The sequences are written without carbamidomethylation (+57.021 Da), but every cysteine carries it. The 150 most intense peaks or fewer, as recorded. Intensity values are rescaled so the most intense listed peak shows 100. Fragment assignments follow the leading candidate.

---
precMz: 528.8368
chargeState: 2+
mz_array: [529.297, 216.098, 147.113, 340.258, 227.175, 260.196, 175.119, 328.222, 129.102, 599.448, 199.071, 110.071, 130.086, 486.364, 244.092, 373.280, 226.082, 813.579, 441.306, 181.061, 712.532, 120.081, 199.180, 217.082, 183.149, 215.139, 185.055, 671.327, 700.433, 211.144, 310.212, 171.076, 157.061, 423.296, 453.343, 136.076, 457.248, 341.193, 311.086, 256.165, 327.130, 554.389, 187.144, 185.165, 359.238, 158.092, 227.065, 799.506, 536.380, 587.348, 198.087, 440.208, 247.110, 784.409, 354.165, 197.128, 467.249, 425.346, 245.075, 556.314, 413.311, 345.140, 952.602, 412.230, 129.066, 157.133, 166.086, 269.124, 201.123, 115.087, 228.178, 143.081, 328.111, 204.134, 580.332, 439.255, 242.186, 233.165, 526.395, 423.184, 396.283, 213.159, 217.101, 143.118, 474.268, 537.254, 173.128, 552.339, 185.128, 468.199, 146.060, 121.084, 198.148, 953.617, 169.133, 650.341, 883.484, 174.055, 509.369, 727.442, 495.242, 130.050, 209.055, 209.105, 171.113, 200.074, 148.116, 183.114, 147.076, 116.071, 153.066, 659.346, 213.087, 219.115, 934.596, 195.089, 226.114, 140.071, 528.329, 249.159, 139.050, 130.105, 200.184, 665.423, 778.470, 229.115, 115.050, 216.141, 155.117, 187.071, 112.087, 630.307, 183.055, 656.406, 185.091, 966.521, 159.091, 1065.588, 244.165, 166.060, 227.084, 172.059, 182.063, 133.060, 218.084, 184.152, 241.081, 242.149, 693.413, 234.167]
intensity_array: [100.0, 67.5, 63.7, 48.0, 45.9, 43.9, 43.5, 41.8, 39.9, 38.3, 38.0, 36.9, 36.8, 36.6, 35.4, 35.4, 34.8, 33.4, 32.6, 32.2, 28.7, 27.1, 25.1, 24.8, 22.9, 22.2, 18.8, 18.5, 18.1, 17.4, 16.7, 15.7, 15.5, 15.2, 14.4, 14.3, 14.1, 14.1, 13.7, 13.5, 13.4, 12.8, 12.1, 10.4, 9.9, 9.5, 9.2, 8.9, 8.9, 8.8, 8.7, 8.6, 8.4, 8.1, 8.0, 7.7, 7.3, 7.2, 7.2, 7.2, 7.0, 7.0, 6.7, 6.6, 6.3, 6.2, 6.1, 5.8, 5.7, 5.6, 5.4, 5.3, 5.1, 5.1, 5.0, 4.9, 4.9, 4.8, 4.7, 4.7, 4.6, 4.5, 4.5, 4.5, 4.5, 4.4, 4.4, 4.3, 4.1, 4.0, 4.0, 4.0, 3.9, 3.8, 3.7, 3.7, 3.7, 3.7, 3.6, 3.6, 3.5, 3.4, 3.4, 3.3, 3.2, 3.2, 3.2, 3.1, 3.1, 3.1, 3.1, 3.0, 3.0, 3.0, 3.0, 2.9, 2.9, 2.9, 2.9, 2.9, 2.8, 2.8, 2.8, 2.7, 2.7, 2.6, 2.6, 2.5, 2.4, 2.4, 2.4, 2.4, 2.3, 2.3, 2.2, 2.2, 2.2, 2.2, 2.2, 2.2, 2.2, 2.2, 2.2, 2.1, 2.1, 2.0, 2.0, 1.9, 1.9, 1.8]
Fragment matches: y1 at 147.113; y2 at 260.196; y3 at 373.280; y4 at 486.364; y5 at 599.448; y6 at 712.532; y7 at 813.579; b2 at 244.092; b3 at 345.140; y1-H2O at 129.102; y1-NH3 at 130.086; y2-H2O at 242.186; b2-H2O at 226.082; b2-NH3 at 227.065; b3-H2O at 327.130; b3-NH3 at 328.111; a2 at 216.098; int(TLL-H2O) at 310.212; int(TLL) at 328.222; int(LLL) at 340.258; int(TLLL) at 441.306; int(LLLL) at 453.343; y1-H2O M+1 at 130.105; y1 M+1 at 148.116; a2 M+1 at 217.101; b2-H2O M+1 at 227.084
Putative peptide: NETLLLLIK - 99%
Mods: none; Formula: C49H89N11O14; Calculated monoisotopic mass: 1055.6590 Da; Precursor mass error: +0.0 ppm; Share of listed intensity explained: 40%; Bond coverage: 7 of 8; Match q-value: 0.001; Measured neutral mass: 1055.659 Da

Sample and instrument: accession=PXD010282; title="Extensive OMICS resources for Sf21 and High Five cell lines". Species listed for the study: Spodoptera frugiperda and Trichoplusia ni. For digestion, trypsin was used. Peaks come from MaxQuant's processed lists, in which most multiply charged fragments are given as 1+.